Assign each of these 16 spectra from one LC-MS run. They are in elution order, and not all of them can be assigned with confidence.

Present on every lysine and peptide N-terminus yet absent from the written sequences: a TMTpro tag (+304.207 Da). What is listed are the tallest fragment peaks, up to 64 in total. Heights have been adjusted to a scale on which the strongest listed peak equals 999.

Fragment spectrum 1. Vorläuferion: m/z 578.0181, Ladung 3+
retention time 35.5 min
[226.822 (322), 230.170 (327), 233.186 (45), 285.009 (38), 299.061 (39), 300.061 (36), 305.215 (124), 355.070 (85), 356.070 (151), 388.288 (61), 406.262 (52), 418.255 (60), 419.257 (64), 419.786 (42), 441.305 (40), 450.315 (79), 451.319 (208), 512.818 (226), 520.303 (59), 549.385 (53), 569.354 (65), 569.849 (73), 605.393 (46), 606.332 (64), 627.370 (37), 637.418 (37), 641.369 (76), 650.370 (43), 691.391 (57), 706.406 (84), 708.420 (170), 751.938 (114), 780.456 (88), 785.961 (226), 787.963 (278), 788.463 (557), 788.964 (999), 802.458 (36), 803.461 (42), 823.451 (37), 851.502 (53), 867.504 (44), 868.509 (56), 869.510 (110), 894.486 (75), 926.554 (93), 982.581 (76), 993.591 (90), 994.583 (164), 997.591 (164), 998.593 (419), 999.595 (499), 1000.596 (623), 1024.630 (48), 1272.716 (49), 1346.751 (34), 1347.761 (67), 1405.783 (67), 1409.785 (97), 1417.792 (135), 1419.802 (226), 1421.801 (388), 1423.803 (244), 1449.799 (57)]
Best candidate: TKADQEK, high
Annotation:
305.215	cleaved tag
406.262	b1
419.786	b2(2+)
451.319	y1
512.818	b4(2+)
641.369	b6(2+)
691.391	y3-NH3
708.420	y3
823.451	y4
894.486	y5
1024.630	b4

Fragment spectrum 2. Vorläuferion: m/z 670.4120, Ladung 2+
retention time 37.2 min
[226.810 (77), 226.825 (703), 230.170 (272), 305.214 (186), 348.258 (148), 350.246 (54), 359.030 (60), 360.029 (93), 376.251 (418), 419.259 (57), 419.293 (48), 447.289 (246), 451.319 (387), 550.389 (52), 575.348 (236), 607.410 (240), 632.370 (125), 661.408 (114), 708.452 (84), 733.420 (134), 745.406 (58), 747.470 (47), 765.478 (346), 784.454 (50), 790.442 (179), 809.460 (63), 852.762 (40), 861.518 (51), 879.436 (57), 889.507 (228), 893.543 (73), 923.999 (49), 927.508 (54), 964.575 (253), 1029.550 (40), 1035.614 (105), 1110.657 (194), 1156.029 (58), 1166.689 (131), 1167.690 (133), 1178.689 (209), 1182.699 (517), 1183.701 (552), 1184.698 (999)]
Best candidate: AAQGTGVK, very high
Annotation:
305.214	cleaved tag
348.258	a1
376.251	b1
419.293	a2
447.289	b2
451.319	y1
550.389	y2
575.348	b3
607.410	y3
632.370	b4
661.408	precursor-H2O(2+)
708.452	y4
733.420	b5
747.470	y5-H2O
765.478	y5
790.442	b6
889.507	b7
893.543	y6
964.575	y7

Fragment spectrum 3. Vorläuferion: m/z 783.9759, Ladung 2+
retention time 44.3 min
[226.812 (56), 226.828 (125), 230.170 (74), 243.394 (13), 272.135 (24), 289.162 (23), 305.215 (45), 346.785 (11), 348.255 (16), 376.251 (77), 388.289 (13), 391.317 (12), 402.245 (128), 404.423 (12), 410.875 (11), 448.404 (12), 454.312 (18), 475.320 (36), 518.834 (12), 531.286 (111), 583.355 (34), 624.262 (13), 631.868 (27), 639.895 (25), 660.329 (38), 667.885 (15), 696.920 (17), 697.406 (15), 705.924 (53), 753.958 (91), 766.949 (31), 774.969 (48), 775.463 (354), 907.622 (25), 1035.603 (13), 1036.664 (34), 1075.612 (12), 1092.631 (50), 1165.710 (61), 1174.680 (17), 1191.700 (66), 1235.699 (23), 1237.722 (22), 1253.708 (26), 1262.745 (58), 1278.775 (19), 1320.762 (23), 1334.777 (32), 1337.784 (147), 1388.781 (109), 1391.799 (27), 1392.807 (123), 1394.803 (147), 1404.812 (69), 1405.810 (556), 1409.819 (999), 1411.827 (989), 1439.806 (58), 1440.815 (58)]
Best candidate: AVKEELNR, very high
Annotation:
272.135	y2-NH3
289.162	y2
305.215	cleaved tag
348.255	a1
376.251	b1
402.245	y3
475.320	b2
518.834	b4(2+)
531.286	y4
583.355	b5(2+)
639.895	b6(2+)
660.329	y5
696.920	b7(2+)
774.969	precursor-H2O(2+)
775.463	precursor-NH3(2+)
907.622	b3
1036.664	b4
1075.612	y6-NH3
1092.631	y6
1165.710	b5
1174.680	y7-NH3
1191.700	y7

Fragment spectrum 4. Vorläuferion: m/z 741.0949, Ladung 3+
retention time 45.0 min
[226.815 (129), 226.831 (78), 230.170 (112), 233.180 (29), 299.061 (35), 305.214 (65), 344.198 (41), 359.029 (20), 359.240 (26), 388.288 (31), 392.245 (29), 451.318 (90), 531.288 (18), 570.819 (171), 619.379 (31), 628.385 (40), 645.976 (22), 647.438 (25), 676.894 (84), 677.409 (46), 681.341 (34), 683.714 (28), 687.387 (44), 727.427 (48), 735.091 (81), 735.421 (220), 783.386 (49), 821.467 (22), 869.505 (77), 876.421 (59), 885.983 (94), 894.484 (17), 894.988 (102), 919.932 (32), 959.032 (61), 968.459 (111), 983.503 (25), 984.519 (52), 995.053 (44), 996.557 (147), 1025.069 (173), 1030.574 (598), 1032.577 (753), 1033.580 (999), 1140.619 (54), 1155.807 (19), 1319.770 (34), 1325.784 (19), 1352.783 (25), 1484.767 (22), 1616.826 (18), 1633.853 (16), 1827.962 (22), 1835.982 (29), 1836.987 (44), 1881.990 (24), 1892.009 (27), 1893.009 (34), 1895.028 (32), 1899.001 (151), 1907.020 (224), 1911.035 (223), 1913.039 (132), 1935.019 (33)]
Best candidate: KSAADRDAAFEK, very high
Annotation:
305.214	cleaved tag
451.318	y1
570.819	y7(2+)
619.379	b6(2+)
676.894	b7(2+)
727.427	y3
735.091	precursor-H2O(3+)
735.421	precursor-NH3(3+)
821.467	b10(2+)
869.505	y5
885.983	b11(2+)
984.519	y6
1140.619	y7
1352.783	b7
1484.767	y11

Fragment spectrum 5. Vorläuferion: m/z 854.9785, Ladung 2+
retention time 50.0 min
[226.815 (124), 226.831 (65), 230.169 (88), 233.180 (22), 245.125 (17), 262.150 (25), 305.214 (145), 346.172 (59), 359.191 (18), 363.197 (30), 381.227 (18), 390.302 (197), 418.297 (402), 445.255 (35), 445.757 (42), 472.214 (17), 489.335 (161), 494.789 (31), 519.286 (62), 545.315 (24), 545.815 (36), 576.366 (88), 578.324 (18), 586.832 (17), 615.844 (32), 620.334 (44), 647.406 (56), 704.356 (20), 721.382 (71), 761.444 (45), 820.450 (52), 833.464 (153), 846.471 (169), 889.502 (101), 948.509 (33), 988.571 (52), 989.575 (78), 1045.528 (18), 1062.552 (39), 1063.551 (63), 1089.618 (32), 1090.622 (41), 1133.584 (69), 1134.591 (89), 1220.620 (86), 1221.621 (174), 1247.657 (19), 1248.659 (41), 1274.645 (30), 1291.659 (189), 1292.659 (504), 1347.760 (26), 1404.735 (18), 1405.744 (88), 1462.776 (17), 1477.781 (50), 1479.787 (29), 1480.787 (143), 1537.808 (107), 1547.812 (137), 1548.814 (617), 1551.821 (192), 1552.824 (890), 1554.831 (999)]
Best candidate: IASANQVTTGVTSR, very high
Annotation:
245.125	y2-NH3
262.150	y2
305.214	cleaved tag
346.172	y3-NH3
359.191	VTTG internal
363.197	y3
390.302	a1
418.297	b1
489.335	b2
519.286	y5
576.366	b3
620.334	y6
647.406	b4
704.356	y7-NH3
721.382	y7
761.444	b5
820.450	y8
846.471	precursor-NH3(2+)
889.502	b6
948.509	y9
988.571	b7
1045.528	y10-NH3
1062.552	y10
1089.618	b8
1090.622	b8+i
1133.584	y11
1134.591	y11+i
1220.620	y12
1291.659	y13

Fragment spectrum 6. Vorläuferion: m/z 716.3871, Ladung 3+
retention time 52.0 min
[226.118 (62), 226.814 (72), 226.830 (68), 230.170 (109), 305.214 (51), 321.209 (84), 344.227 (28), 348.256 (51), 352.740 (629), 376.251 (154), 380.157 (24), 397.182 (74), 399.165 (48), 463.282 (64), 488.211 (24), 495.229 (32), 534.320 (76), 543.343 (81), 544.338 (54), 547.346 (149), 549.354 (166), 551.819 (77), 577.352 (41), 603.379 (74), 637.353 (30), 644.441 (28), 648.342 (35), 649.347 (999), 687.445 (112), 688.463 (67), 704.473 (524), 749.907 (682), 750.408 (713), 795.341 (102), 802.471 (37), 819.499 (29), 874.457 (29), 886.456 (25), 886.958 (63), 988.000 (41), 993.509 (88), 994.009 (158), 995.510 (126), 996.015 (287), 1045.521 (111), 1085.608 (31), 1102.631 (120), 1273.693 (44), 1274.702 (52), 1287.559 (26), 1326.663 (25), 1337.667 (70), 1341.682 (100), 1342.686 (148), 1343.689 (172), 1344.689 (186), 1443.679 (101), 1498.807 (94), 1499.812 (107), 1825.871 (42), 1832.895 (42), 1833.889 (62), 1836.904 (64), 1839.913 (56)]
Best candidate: ASADPQGNPWDPKR, very high
Annotation:
226.118	PQ internal
305.214	cleaved tag
344.227	y3-NH3(2+)
348.256	a1
352.740	y3(2+)
376.251	b1
397.182	PQGN internal
399.165	PWD internal
463.282	b2
534.320	b3
551.819	y6(2+)
637.353	y8(2+)
649.347	b4
687.445	y3-NH3
704.473	y3
749.907	y10(2+)
750.408	y10(2+)+i
802.471	y4-NH3
819.499	y4
874.457	b6
886.456	y13(2+)
1045.521	b8
1085.608	y6-NH3
1102.631	y6
1273.693	y8
1274.702	y8+i
1443.679	b11
1498.807	y10
1499.812	y10+i

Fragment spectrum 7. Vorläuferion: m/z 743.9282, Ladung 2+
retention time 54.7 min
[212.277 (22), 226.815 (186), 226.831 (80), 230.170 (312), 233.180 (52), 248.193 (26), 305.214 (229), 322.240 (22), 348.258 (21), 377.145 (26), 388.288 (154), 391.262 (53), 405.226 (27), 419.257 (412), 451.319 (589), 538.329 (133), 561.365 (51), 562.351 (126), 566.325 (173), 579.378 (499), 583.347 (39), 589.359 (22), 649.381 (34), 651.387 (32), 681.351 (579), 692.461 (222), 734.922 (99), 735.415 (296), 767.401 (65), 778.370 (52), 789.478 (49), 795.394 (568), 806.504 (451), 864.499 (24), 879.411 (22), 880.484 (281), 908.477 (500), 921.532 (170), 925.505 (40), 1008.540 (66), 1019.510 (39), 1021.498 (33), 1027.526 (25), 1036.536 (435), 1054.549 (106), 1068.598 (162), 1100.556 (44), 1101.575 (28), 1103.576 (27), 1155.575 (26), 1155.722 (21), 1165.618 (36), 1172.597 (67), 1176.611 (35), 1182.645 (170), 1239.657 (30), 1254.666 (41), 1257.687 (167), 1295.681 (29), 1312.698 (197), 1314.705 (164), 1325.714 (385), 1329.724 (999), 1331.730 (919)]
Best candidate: NFDNIQK, very high
Annotation:
305.214	cleaved tag
377.145	FDN internal
391.262	a1
419.257	b1
451.319	y1
538.329	a2
561.365	y2-H2O
562.351	y2-NH3
566.325	b2
579.378	y2
681.351	b3
692.461	y3
734.922	precursor-H2O(2+)
735.415	precursor-NH3(2+)
767.401	a4
778.370	b4-NH3
789.478	y4-NH3
795.394	b4
806.504	y4
880.484	a5
908.477	b5
921.532	y5
1008.540	a6
1019.510	b6-NH3
1036.536	b6
1068.598	y6

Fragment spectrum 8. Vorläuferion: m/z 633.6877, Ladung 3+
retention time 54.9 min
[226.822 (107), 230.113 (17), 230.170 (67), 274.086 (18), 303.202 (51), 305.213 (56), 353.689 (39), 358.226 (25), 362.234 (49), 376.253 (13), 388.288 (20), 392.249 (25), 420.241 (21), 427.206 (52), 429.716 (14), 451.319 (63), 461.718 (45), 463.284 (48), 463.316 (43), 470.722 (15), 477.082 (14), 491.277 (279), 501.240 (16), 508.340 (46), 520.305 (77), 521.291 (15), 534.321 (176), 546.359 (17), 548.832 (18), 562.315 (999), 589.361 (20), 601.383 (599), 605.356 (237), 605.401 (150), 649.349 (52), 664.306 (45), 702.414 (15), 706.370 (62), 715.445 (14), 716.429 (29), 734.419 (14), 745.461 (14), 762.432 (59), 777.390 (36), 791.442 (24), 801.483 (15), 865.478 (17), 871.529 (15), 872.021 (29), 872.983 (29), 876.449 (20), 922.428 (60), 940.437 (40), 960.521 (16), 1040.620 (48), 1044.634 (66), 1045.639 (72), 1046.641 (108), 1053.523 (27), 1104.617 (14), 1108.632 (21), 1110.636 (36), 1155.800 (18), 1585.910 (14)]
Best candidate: SEQGM[Oxidation]SLLQPGK, very high
Annotation:
303.202	y3(2+)
305.213	cleaved tag
392.249	b1
451.319	y1
508.340	y2
521.291	b2
605.401	y3
649.349	b3
706.370	b4
715.445	y4-H2O
716.429	y4-NH3
922.428	b6-H2O
940.437	b6
1046.641	y7
1053.523	b7

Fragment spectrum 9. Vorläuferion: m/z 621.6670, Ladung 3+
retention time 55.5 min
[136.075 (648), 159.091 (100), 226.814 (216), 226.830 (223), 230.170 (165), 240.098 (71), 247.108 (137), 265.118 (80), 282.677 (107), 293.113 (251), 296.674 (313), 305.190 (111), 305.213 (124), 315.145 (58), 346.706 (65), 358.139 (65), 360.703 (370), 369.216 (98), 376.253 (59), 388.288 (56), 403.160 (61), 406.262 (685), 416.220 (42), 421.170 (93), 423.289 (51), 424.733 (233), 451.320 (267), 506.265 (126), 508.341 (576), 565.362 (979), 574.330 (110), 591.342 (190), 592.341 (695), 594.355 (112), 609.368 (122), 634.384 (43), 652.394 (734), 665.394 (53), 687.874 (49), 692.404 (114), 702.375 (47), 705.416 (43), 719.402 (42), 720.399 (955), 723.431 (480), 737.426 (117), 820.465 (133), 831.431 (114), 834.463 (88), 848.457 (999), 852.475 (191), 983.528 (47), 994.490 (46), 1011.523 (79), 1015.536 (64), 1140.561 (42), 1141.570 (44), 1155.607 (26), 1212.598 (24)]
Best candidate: TWQQYEASGGK, very high
Annotation:
136.075	imm. Y
159.091	imm. W
265.118	YE-CO internal
293.113	YE internal
305.213	cleaved tag
315.145	WQ internal
403.160	QYE-H2O internal
406.262	b1
421.170	QYE internal
451.320	y1
508.341	y2
565.362	y3
574.330	b2-H2O
592.341	b2
634.384	y4-H2O
652.394	y4
692.404	a3
705.416	y5-H2O
720.399	b3
723.431	y5
820.465	a4
831.431	b4-NH3
834.463	y6-H2O
848.457	b4
852.475	y6
983.528	a5
994.490	b5-NH3
1011.523	b5
1015.536	y7
1140.561	b6
1141.570	b6+i

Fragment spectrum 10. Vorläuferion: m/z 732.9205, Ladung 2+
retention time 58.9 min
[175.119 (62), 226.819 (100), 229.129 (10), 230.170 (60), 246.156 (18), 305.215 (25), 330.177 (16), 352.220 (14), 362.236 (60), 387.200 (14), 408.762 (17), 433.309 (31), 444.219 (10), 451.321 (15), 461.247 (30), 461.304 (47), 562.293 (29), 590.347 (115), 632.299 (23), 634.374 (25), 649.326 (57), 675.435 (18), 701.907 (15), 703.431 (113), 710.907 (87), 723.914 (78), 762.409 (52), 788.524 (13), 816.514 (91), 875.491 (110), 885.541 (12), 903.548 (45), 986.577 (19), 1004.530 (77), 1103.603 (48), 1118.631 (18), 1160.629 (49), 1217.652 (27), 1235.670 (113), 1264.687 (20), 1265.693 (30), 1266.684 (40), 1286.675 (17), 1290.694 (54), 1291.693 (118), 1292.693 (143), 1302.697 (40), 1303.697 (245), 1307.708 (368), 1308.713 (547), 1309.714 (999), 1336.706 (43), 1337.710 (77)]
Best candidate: GVELLSTGGTAR, very high
Annotation:
175.119	y1
229.129	y2-NH3
246.156	y2
305.215	cleaved tag
330.177	y3-NH3
362.236	b1
387.200	y4-NH3
433.309	a2
444.219	y5-NH3
461.247	y5
461.304	b2
562.293	y6
590.347	b3
632.299	y7-NH3
649.326	y7
675.435	a4
703.431	b4
723.914	precursor-H2O(2+)
762.409	y8
788.524	a5
816.514	b5
875.491	y9
885.541	b6-H2O
903.548	b6
986.577	b7-H2O
1004.530	y10
1103.603	y11
1118.631	b9

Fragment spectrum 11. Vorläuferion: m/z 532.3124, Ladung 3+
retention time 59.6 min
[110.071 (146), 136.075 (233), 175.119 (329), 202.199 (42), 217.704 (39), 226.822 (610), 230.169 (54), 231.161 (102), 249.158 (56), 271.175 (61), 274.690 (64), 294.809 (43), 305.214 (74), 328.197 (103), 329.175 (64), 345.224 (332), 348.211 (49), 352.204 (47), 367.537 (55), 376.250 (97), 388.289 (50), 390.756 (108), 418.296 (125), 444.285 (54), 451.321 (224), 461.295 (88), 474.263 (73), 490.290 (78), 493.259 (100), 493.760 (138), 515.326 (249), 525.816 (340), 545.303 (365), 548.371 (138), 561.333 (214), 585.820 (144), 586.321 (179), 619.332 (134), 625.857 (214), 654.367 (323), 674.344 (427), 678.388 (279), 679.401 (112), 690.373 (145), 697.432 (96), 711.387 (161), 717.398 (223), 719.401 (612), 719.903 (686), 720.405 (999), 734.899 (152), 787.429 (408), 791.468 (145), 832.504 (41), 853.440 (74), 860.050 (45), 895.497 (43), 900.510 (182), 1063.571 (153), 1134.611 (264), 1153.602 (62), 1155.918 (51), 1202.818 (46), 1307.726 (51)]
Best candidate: RAYILEAEGIR, very high
Annotation:
136.075	imm. Y
175.119	y1
231.161	b1(2+)
271.175	y2-NH3
305.214	cleaved tag
328.197	y3-NH3
345.224	y3
348.211	b3(2+)
461.295	b5(2+)
474.263	y4
515.326	b2-NH3
525.816	b6(2+)
545.303	y5
561.333	b7(2+)
625.857	b8(2+)
654.367	b9(2+)
674.344	y6
678.388	b3-NH3
787.429	y7
791.468	b4-NH3
900.510	y8
1063.571	y9
1134.611	y10
1307.726	b9

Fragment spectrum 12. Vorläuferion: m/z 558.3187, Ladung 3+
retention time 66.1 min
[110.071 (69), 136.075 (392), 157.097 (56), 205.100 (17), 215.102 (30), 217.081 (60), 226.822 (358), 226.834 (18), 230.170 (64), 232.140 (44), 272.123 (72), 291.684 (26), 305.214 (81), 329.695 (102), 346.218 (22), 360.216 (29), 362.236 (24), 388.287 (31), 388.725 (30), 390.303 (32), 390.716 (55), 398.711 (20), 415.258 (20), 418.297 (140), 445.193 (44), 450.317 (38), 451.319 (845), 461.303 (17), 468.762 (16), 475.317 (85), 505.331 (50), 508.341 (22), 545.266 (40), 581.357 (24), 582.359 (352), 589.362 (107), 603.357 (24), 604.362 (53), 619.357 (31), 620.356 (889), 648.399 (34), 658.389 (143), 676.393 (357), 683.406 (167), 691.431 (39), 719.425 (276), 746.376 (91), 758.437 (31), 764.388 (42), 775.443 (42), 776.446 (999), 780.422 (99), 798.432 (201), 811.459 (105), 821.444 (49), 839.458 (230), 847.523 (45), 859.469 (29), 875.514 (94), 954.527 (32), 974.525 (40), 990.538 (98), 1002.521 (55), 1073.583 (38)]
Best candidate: LSDVGVDTMK, very high
Annotation:
157.097	VG internal
215.102	DV internal
217.081	DT internal
272.123	DVG internal
291.684	y2(2+)
305.214	cleaved tag
390.303	a1
390.716	y4-H2O(2+)
418.297	b1
451.319	y1
468.762	y6-H2O(2+)
505.331	b2
582.359	y2
620.356	b3
683.406	y3
691.431	a4
719.425	b4
758.437	b5-H2O
776.446	b5
780.422	y4-H2O
798.432	y4
847.523	a6
875.514	b6
954.527	y6
990.538	b7
1073.583	b8-H2O

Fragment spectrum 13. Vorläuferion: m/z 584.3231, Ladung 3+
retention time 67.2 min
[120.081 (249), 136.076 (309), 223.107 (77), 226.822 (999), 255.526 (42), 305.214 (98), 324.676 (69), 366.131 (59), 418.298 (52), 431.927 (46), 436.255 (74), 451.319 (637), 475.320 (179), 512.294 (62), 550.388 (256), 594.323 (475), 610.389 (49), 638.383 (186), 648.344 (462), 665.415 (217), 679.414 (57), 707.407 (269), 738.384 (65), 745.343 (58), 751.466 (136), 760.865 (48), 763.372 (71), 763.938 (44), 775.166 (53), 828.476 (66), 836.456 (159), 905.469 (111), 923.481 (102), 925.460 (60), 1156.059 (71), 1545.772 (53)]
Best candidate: MTGLESYDVK, very high
Annotation:
136.076	imm. Y
305.214	cleaved tag
366.131	SYD internal
436.255	b1
451.319	y1
550.388	y2
594.323	b3
665.415	y3
679.414	a4
707.407	b4
828.476	y4
836.456	b5
905.469	b6-H2O
923.481	b6

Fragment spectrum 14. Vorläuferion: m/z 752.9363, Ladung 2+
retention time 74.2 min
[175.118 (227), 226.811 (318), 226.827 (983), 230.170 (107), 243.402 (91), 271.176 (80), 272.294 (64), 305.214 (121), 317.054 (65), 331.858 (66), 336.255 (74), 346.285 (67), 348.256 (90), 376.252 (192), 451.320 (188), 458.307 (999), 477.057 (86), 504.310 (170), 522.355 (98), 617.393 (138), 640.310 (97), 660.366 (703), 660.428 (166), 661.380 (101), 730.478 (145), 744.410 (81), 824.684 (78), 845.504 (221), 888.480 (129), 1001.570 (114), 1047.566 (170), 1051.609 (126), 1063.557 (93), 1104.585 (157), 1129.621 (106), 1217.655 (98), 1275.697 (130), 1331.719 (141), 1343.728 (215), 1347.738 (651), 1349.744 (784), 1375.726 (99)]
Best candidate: AQLLDSDGLLR, very high
Annotation:
175.118	y1
271.176	y2-NH3
305.214	cleaved tag
348.256	a1
376.252	b1
458.307	y4
504.310	b2
617.393	b3
660.366	y6
730.478	b4
845.504	b5
888.480	y8
1001.570	y9
1047.566	b7
1104.585	b8
1129.621	y10

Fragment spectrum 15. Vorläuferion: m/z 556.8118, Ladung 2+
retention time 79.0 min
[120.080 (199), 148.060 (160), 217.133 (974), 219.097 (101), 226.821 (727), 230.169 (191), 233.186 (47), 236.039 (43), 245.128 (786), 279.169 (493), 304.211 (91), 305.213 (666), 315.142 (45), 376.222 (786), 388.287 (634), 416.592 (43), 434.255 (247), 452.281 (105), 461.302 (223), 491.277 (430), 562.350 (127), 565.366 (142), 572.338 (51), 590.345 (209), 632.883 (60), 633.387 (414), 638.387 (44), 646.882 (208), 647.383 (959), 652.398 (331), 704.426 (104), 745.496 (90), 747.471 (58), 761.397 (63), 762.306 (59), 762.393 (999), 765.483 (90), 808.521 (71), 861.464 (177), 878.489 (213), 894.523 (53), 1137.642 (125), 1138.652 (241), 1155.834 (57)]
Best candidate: FISIEAE, high
Annotation:
120.080	imm. F
148.060	y1
219.097	y2
305.213	cleaved tag
452.281	b1
565.366	b2
652.398	b3
747.471	b4-H2O
765.483	b4
894.523	b5

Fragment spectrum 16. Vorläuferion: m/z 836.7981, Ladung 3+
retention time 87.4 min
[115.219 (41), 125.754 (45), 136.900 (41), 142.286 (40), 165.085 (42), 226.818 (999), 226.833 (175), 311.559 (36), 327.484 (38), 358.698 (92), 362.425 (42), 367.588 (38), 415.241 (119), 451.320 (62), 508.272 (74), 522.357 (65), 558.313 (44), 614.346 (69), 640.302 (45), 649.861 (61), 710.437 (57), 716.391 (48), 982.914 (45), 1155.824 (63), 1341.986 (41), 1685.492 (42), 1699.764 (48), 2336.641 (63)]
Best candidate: NPEAIADVIAAGAETASTAK, low
Annotation:
451.320	y1
522.357	y2
710.437	y4
716.391	b4

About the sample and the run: Proteins were proteolysed with trypsin. Source instrument: Orbitrap Fusion Lumos.